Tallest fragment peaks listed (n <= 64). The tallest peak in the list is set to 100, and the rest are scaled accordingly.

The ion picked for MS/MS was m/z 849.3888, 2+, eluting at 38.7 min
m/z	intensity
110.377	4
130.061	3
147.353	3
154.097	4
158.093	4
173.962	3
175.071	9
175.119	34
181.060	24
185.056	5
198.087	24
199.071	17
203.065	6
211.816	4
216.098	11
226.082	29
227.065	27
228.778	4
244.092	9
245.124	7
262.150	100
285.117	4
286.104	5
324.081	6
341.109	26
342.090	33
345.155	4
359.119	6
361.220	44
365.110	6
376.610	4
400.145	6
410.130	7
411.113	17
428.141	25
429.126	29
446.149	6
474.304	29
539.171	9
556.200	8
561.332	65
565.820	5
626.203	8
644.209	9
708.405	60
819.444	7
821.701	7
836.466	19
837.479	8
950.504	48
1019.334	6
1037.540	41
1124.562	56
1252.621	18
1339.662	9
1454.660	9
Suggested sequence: QDDSQSSNQFSLVSR
Certainty: 99%
Close rivals: none in contention
PTMs: none; Monoisotopic mass: 1696.7653 Da; Precursor error: -1.3 ppm; Explained intensity: 80%; Cleavages seen: 13 of 14; From protein: DNA repair protein XRCC2 (XRCC2, O43543); Taxon: Homo sapiens; Precursor neutral mass: 1696.763 Da; Order not fixed by the main ion series: Q1-D2
Ion assignments:
110.377	4	unknown
130.061	3	unknown
147.353	3	unknown
154.097	4	unknown
158.093	4	y1-17
173.962	3	unknown
175.071	9	int SS
175.119	34	y1
181.060	24	unknown
185.056	5	int DS-18
198.087	24	unknown
199.071	17	unknown
203.065	6	int DS
211.816	4	unknown
216.098	11	a2
226.082	29	b2-18
227.065	27	b2-17
228.778	4	unknown
244.092	9	b2
245.124	7	y2-17
262.150	100	y2
285.117	4	unknown
286.104	5	unknown
324.081	6	unknown
341.109	26	b3-18
342.090	33	b3-17
345.155	4	unknown
359.119	6	b3
361.220	44	y3
365.110	6	unknown
376.610	4	unknown
400.145	6	unknown
410.130	7	unknown
411.113	17	unknown
428.141	25	b4-18
429.126	29	b4-17
446.149	6	b4
474.304	29	y4
539.171	9	unknown
556.200	8	b5-18
561.332	65	y5
565.820	5	unknown
626.203	8	unknown
644.209	9	b6-17
708.405	60	y6
819.444	7	y7-17
821.701	7	unknown
836.466	19	y7
837.479	8	unknown
950.504	48	y8
1019.334	6	unknown
1037.540	41	y9
1124.562	56	y10
1252.621	18	y11
1339.662	9	y12
1454.660	9	y13

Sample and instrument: Sample species: Homo sapiens. Protein cleavage by trypsin. Acquired with HCD fragmentation.